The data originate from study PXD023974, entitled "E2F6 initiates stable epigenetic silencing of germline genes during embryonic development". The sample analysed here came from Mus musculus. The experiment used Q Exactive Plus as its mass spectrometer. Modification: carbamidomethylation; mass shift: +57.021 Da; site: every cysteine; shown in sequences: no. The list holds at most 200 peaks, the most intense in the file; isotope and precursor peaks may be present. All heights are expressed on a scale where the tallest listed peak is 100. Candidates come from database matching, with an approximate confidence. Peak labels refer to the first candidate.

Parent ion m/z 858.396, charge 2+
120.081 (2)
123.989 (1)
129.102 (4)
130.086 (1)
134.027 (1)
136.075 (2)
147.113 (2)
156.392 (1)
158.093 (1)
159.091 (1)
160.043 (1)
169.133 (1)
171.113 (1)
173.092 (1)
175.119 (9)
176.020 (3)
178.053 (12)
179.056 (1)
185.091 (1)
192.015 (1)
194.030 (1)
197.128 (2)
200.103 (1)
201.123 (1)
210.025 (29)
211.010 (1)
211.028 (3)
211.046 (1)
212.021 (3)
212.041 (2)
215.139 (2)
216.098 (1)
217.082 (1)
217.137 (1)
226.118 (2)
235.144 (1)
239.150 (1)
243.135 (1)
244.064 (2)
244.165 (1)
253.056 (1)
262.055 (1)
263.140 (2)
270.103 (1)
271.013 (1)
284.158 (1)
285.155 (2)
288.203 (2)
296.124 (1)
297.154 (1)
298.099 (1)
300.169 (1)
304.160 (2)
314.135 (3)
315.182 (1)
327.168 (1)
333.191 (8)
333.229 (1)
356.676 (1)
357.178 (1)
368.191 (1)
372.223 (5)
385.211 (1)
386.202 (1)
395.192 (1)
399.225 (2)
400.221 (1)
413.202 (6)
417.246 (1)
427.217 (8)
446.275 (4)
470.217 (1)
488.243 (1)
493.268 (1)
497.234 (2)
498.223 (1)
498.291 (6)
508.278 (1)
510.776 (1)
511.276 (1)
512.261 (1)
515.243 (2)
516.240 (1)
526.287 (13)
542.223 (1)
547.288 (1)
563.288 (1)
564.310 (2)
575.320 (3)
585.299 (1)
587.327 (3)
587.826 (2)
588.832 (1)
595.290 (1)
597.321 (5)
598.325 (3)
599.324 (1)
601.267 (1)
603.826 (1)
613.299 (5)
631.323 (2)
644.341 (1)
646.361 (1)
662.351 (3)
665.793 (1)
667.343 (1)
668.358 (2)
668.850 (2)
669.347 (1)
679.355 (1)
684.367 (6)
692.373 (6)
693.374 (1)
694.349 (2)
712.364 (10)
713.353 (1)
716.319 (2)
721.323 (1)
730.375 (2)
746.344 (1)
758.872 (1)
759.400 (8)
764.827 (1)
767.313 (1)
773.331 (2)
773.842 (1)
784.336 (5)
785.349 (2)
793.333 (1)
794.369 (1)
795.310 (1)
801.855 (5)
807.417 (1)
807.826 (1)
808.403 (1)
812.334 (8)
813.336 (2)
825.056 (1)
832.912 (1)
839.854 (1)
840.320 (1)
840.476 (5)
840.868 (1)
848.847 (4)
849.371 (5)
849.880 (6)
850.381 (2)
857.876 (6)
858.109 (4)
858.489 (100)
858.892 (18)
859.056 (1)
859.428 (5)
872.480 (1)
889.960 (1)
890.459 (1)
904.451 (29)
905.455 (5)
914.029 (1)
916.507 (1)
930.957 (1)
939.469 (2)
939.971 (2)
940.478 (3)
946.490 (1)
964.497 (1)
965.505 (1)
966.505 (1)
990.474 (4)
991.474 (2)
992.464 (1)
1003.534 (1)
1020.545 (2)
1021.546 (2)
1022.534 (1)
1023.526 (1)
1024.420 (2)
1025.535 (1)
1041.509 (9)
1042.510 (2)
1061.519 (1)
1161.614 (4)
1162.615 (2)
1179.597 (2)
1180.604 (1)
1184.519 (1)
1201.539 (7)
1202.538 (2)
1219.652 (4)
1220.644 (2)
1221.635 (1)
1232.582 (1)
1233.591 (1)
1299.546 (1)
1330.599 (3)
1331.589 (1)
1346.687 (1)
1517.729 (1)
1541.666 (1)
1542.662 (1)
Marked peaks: immonium F (120.081), y1-NH3 (158.093), b2 (171.113), y1 (175.119), b3 (285.155), y2 (304.160), b4-H2O (368.191), b4 (386.202), y3-NH3 (400.221), y3 (417.246), b5-H2O (497.234), b5-NH3 (498.223), y8-H2O++ (512.261), b5 (515.243), b5 13C (516.240), y4-NH3 (547.288), y4 (564.310), y9++ (601.267), y10++ (665.793), y5 (692.373), y5 13C (693.374), y11++ (716.319), y12-NH3++ (764.827), y12++ (773.331), y12++ 13C (773.842), a7 (784.336), a7 13C (785.349), y13-NH3++ (793.333), b7-NH3 (795.310), y13++ (801.855), b7 (812.334), b7 13C (813.336), parent-NH3++ (849.880), parent-NH3++ 13C (850.381), y7 (904.451), y7 13C (905.455), b9 (1024.420), y8 (1041.509), y8 13C (1042.510), y9-NH3 (1184.519), y9 (1201.539), y9 13C (1202.538), b11 (1299.546), y10 (1330.599), y10 13C (1331.589), b13 (1541.666), b13 13C (1542.662)
Best candidate: LGNTECHPDQFLER, very strong
Mods: only the fixed ones
Chemical formula: C72H110N22O25S
Calculated monoisotopic mass: 1714.7733 Da
Share of listed intensity explained: 24%
From protein: Protein TASOR (Tasor, Q69ZR9)
Protein positions: 1210-1223
Taxon: Mus musculus
Order taken from the database: P8-D9